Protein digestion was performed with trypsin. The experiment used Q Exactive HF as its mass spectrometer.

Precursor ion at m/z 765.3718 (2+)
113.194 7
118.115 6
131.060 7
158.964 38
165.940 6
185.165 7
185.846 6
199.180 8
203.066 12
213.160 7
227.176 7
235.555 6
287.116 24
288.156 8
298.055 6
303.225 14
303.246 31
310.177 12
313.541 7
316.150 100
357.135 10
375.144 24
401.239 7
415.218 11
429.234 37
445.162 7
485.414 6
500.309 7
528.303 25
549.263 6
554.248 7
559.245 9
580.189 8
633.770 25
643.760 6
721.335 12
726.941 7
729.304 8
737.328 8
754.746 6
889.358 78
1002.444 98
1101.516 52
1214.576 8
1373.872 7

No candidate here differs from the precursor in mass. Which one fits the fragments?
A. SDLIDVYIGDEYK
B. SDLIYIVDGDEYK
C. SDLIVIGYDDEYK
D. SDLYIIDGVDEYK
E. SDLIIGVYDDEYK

Selected: C, SDLIVIGYDDEYK.

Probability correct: 99%
Assigned peaks:
  316.150 b3
  1002.444 y8
  889.358 y7
  1101.516 y9
  429.234 b4
  528.303 b5
  203.066 b2
  310.177 y2
  288.156 a3
  199.180 int(LI-CO)
  227.176 int(LI)
  401.239 a4
  554.248 y4
  500.309 a5
  185.165 int(IV-CO)
  213.160 int(IV)